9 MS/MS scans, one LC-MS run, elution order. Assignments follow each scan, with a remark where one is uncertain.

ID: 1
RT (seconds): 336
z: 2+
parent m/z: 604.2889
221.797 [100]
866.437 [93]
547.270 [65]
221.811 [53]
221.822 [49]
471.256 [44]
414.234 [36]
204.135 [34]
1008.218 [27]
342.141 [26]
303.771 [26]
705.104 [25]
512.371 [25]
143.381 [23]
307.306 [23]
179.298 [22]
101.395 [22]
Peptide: GGP(ox)GGP(ox)GPQGPP(ox)GK
How sure: 0.35
Interpreted peaks: {"y9": 866.437, "y12^2+": 547.270, "y5": 471.256, "y4": 414.234, "y2": 204.135, "b5": 342.141}

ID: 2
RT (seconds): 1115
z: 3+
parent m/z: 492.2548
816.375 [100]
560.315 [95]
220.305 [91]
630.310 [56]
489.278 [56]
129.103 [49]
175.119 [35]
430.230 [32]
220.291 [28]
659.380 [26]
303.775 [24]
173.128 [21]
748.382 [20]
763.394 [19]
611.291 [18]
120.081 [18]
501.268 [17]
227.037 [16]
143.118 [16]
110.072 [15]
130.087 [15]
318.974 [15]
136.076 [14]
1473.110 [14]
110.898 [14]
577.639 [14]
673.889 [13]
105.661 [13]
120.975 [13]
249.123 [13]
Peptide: unassigned

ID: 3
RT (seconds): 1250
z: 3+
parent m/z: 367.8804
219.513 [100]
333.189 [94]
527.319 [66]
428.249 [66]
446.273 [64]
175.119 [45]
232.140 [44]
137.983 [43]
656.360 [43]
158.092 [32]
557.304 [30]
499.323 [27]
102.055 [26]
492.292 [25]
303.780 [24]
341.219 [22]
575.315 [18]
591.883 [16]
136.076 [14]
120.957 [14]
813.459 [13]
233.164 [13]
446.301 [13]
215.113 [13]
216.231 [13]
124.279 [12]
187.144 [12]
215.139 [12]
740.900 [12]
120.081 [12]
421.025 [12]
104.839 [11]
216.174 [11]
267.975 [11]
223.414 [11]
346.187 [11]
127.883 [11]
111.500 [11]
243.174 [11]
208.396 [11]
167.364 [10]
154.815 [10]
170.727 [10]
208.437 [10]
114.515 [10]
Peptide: unidentified

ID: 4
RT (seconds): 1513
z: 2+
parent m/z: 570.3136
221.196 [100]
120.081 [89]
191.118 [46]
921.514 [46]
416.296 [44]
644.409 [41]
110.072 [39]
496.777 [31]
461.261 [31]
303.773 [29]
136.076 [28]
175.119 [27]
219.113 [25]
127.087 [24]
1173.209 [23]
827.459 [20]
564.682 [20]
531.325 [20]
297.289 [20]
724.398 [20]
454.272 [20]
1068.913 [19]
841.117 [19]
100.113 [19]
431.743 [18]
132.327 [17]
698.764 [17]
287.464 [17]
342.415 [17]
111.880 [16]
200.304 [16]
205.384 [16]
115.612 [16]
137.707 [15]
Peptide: FANYIEKVR
How sure: 0.50
Close rivals: FANYIDK(me)VR (confidence 0.30)
Interpreted peaks, assuming the first: {"imm F": 120.081, "a2": 191.118, "y7": 921.514, "y5": 644.409, "y8^2+": 496.777, "y7^2+": 461.261, "imm Y": 136.076, "y1": 175.119, "b2": 219.113, "y4": 531.325}

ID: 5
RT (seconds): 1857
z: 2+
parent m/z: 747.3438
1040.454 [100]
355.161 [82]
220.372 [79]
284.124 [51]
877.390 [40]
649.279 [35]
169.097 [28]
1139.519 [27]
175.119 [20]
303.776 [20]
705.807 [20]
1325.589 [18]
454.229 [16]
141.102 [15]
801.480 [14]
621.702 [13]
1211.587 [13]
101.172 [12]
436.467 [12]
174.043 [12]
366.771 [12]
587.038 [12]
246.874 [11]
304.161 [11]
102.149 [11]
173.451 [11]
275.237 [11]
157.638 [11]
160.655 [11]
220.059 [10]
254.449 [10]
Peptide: PADAVYLDSEEER
How sure: 0.99
Chemical formula: C63H96N16O26
Calculated mass: 1492.6682 Da
From protein: Protein-glutamine gamma-glutamyltransferase 2 (TGM2, P21980)
Protein positions: 144-156
Species: Homo sapiens
Interpreted peaks: {"y8": 1040.454, "b4": 355.161, "b3": 284.124, "y7": 877.390, "y5": 649.279, "b2": 169.097, "y9": 1139.519, "y1": 175.119, "y11": 1325.589, "b5": 454.229, "a2": 141.102, "y2": 304.161}

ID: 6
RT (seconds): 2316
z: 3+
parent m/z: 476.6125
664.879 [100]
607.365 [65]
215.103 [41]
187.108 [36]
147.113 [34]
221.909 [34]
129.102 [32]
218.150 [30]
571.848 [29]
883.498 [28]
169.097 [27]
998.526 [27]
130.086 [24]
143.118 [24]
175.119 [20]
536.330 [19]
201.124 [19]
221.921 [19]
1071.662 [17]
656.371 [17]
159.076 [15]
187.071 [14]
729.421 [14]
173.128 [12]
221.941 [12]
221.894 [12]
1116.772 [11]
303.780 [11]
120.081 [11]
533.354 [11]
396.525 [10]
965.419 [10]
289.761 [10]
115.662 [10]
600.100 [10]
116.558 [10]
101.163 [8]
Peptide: VDAASLK(me)GLNNLAK
How sure: 0.85
Chemical formula: C62H110N18O20
Calculated mass: 1426.8144 Da
From protein: Decorin (DCN, P07585)
Protein positions: 236-249
Species: Homo sapiens
Interpreted peaks: {"y13^2+": 664.879, "y12^2+": 607.365, "b2": 215.103, "a2": 187.108, "y1": 147.113, "y1-18": 129.102, "y2": 218.150, "y11^2+": 571.848, "y1-17": 130.086, "y10^2+": 536.330, "y2-17": 201.124, "y13-17^2+": 656.371, "internal AS": 159.076, "internal DA": 187.071, "y7": 729.421}

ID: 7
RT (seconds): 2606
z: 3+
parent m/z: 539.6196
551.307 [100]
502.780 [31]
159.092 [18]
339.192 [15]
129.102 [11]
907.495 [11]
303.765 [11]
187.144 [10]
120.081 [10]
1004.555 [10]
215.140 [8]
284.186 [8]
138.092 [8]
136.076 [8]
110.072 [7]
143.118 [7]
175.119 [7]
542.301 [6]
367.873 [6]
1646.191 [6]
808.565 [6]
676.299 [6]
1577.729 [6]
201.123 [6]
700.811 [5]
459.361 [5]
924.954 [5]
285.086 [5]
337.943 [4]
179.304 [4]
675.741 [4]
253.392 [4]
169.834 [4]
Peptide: ITWDPPSSPVK(me)GYR
How sure: 0.35
Interpreted peaks: {"y10^2+": 551.307, "y9^2+": 502.780, "imm W": 159.092, "y8": 907.495, "a2": 187.144, "y9": 1004.555, "b2": 215.140, "imm Y": 136.076, "y1": 175.119, "y10-18^2+": 542.301}

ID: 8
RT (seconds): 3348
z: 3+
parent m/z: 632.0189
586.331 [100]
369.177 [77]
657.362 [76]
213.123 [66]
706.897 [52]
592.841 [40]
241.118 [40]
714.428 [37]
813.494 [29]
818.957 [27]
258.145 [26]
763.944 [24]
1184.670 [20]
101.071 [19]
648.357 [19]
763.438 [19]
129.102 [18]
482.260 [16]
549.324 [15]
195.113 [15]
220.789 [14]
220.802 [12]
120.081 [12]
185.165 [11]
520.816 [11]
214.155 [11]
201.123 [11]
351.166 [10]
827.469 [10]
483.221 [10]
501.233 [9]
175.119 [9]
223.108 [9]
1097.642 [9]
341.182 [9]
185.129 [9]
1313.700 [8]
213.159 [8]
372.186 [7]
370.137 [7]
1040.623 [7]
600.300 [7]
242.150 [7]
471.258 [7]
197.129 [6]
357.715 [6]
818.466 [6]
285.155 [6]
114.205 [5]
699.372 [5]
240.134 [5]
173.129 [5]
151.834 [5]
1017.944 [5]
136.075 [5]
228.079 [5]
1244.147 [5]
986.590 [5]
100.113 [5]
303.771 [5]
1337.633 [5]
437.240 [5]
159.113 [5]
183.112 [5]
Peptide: YFGDIISVGQRLLQGAR as its M+1 isotope
How sure: 0.55
Interpreted peaks: {"y11^2+": 592.841, "y7": 813.494, "y14^2+ iso1": 763.944, "y11": 1184.670, "imm Q": 101.071, "y14^2+": 763.438, "y10^2+": 549.324, "imm F": 120.081, "y1": 175.119, "y10": 1097.642, "imm Y": 136.075}

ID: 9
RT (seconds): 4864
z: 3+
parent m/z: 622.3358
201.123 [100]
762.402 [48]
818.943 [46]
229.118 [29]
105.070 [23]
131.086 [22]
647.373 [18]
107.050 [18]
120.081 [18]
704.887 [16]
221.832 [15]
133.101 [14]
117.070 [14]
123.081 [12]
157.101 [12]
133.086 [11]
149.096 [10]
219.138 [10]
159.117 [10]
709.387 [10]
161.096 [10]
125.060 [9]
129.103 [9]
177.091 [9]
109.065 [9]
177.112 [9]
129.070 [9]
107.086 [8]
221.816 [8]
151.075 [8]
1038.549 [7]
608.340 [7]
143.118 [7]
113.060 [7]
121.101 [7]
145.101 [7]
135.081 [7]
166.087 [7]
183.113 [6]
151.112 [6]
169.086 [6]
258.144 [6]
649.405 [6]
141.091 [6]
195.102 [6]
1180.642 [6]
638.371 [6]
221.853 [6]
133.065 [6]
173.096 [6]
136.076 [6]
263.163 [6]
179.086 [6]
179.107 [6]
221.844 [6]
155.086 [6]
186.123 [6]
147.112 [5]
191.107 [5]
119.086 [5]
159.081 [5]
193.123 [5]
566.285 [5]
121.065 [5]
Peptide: DLLDDLK(me)SELTGKFEK
How sure: 0.85
Chemical formula: C83H137N19O29
Calculated mass: 1863.9830 Da
From protein: Annexin A5 (ANXA5, P08758)
Protein positions: 64-79
Species: Homo sapiens
Interpreted peaks: {"a2": 201.123, "y13^2+": 762.402, "y14^2+": 818.943, "b2": 229.118, "y11^2+": 647.373, "imm F": 120.081, "y12^2+": 704.887, "y6": 709.387, "y1-18": 129.103, "y9": 1038.549, "y5": 608.340, "y2-18": 258.144, "y11-18^2+": 638.371, "internal GK": 186.123, "y1": 147.112}

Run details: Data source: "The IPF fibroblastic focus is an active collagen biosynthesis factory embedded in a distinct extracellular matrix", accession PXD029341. This sample is of Homo sapiens origin. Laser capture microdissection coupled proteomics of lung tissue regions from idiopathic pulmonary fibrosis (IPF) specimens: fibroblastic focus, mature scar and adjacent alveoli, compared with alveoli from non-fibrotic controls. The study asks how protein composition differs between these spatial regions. Recorded for this sample: material: lung tissue, laser capture microdissected; clinical group: idiopathic pulmonary fibrosis. The digest was prepared with trypsin. The instrument was Q Exactive HF, and the fragmentation method was HCD.